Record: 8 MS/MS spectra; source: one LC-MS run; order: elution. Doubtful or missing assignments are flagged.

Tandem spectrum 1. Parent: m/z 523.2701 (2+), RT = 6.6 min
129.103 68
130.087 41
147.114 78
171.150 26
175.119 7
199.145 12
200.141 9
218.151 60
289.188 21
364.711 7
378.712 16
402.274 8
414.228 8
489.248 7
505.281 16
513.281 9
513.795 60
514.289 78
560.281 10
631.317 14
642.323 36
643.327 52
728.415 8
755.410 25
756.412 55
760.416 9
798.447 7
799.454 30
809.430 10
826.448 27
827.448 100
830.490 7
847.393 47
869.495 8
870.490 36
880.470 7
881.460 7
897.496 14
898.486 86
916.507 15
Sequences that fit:
1) VVSEAAAAGDR | high, 90%
Mods: none
Calculated mass: 1044.5200 Da
Bond coverage: 5 of 10
Protein match: Glucokinase (DEACI_0420, A0A8S0WLI4)
Location: 223-233
Stretches of unproven order: S3-E4, A7-D10
Marked peaks:
mz,ion
171.15,a2
175.12,y1
199.15,b2
489.25,y5
560.28,y6
631.32,y7
847.39,y9
Likely interfering peptide: QRVEELAAK [z=2] - y1 147.11, y2 218.15, y3 289.19, y4 402.27, b4 513.28, b5 642.32, b6 755.41, b7 826.45

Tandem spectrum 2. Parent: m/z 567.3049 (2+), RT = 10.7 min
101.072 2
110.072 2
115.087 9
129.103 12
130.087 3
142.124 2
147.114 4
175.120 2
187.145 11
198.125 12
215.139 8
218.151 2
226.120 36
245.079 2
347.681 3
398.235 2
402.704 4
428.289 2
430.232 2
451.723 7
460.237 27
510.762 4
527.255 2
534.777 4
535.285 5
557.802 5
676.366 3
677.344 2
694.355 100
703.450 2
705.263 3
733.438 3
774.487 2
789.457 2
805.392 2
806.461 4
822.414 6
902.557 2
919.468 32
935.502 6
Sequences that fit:
1) ITPQPSRYTA | high, 90%
Mods: none
Calculated mass: 1132.5877 Da
Bond coverage: 4 of 9
Protein match: Aminotransferase class I and II (DEACI_1389, A0A8S0WXN3)
Location: 391-400
Stretches of unproven order: P5-A10
Marked peaks:
mz,ion
101.07,imm Q
187.15,a2
198.13,internal-PQ-CO
215.14,b2
226.12,internal-PQ
347.68,y6^2+
402.70,y7-H2O^2+
451.72,y8-NH3^2+
460.24,y8^2+
510.76,y9^2+
694.36,y6
805.39,y7-NH3
822.41,y7
919.47,y8

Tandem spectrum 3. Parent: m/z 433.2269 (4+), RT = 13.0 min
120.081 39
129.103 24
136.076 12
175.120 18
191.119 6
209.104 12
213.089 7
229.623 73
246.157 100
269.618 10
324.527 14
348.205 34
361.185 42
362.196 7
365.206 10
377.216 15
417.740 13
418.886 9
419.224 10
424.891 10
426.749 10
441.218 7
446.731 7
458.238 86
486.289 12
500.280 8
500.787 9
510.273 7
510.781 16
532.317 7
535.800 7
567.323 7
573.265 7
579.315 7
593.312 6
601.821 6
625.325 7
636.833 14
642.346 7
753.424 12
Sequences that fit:
1) AHRPYKVFASDPDAR | very high, 99%
Mods: none
Calculated mass: 1728.8696 Da
Bond coverage: 12 of 14
Protein match: 3-isopropylmalate dehydratase large subunit (leuC, A0A8S0XXE3)
Location: 243-257
Stretches of unproven order: A1-H2, P4-Y5
Marked peaks:
mz,ion
120.08,imm F
136.08,imm Y
175.12,y1
209.10,b2
213.09,internal-DP
229.62,y4^2+
246.16,y2
361.19,y3
365.21,b3
377.22,b6^2+
417.74,b7-H2O^2+
424.89,b11^3+
426.75,b7^2+
458.24,y4
500.28,b8^2+
500.79,b8^2+ isotope
535.80,b9^2+
573.27,y5
579.32,b10^2+
625.33,b5
636.83,b11^2+
753.42,b6

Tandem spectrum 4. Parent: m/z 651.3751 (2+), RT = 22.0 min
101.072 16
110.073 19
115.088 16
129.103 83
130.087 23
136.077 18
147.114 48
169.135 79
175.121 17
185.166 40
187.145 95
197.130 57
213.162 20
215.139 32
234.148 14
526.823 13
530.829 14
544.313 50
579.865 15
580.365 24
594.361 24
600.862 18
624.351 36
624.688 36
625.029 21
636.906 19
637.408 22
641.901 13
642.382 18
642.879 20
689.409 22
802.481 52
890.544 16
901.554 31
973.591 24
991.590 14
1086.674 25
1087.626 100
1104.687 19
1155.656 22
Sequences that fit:
1) TLGEVLSREGIK | high, 90%
Mods: none
Calculated mass: 1300.7351 Da
Bond coverage: 6 of 11
Protein match: 2,3-bisphosphoglycerate-independent phosphoglycerate mutase (gpmI, A0A8S0X310)
Location: 327-338
Stretches of unproven order: G3-E4, S7-I11
Marked peaks:
mz,ion
129.10,y1-H2O
130.09,y1-NH3
147.11,y1
185.17,internal-VL-CO
187.15,a2
197.13,b2-H2O
213.16,internal-VL
215.14,b2
544.31,y10^2+
600.86,y11^2+
642.38,parent-H2O^2+
642.88,parent-NH3^2+
689.41,y6
802.48,y7
901.55,y8
1087.63,y10
1155.66,b11

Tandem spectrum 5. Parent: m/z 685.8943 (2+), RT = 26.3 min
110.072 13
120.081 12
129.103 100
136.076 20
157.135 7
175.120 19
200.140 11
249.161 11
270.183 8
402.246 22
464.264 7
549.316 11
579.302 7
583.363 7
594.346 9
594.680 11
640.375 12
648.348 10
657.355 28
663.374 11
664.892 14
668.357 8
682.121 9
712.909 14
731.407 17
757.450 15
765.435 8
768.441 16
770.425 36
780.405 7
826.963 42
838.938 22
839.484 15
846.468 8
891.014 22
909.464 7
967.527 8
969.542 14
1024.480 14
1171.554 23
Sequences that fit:
1) GLRVVDTLDGLGR | high, 90%
Mods: none
Calculated mass: 1369.7678 Da
Bond coverage: 3 of 12
Protein match: 4-hydroxy-3-methylbut-2-enyl diphosphate reductase (ispH, A0A8S0WGN4)
Location: 51-63
Stretches of unproven order: G1-D6, T7-D9, G10-G12
Marked peaks:
mz,ion
175.12,y1
402.25,y4
640.38,b6
731.41,y7
969.54,b9

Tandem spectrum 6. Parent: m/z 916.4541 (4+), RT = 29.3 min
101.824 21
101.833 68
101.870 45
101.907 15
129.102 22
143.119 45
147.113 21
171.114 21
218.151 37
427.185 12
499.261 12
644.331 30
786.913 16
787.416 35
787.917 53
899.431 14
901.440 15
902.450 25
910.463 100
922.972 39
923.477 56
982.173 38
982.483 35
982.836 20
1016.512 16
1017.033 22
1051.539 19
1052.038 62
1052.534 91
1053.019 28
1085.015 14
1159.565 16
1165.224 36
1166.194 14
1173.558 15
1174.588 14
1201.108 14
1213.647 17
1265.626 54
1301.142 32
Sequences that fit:
1) AVGETFDPKLHEAVMQIDSEDHPGNTVVEELQK | low, 60%
Marked peaks:
mz,ion
129.10,y1-H2O
143.12,a2
147.11,y1
171.11,b2
982.48,b18-H2O^2+
1085.02,y19^2+
1213.65,y11

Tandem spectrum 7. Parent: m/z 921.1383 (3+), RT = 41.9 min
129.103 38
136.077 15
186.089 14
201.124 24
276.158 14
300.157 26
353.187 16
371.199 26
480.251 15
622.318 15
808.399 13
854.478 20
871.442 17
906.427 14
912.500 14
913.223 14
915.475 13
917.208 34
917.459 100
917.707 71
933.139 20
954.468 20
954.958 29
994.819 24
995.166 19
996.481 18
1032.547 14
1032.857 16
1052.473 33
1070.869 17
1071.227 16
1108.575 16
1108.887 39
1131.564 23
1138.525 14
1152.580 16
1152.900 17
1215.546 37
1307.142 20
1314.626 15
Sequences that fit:
1) EVAAVAAKNPPTIGQVYEDWAADFAK | high, 90%
Mods: none
Calculated mass: 2760.3759 Da
Bond coverage: 9 of 25
Protein match: Bacterial extracellular solute-binding protein (DEACI_4041, A0A8S0W5J7)
Location: 89-114
Stretches of unproven order: E1-A3, V5-N9, P10-Q15, E18-D19, D23-K26
Marked peaks:
mz,ion
129.10,y1-H2O
136.08,imm Y
201.12,a2
300.16,b3
353.19,b4-H2O
371.20,b4
480.25,y4
622.32,y6
808.40,y7
854.48,b9
915.48,parent-NH3^3+
954.47,y17^2+
1052.47,y9
1215.55,y10
1314.63,y11

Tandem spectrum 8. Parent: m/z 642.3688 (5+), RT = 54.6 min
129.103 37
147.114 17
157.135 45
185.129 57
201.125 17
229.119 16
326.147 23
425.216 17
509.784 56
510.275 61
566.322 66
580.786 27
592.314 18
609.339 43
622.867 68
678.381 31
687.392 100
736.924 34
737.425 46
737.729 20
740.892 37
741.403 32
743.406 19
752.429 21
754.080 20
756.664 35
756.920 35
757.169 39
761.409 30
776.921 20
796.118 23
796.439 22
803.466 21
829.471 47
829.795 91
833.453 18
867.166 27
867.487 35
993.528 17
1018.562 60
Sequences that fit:
1) LAPNNVLTSALKNVNDAVELISQDVKEGKK | high, 90%
Mods: none
Calculated mass: 3206.7511 Da
Bond coverage: 12 of 29
Protein match: Basic membrane protein (DEACI_0588, A0A8S0XX55)
Location: 262-291
Stretches of unproven order: L1-A2, P3-N5, T8-K12, N13-A17, S22-Q23, D24-K29
Marked peaks:
mz,ion
129.10,y1-H2O
147.11,y1
157.14,a2
185.13,b2
201.13,internal-IS
229.12,internal-VE
326.15,internal-PNN
425.22,internal-PNNV
509.78,y9^2+
510.28,b5
566.32,y10^2+
592.31,b6-NH3
609.34,b6
622.87,y11^2+
678.38,y12-H2O^2+
687.39,y12^2+
736.92,y13^2+
737.43,y13^2+ isotope
803.47,y7
829.47,y23^3+
867.17,y24^3+
993.53,y18^2+
1018.56,y9

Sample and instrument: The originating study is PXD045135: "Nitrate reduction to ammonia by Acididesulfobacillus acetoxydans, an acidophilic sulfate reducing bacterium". Organism(s): Acididesulfobacillus acetoxydans. The sample: strain: DSM 29876; material: cells; medium: anoxic basal medium with glycerol and yeast extract; time: mid-exponential phase; treatment: sulfate as electron acceptor (20 mM sulfate). Digestion of the proteins employed trypsin. Fragment spectra were generated by HCD and measured on Orbitrap Exploris 480.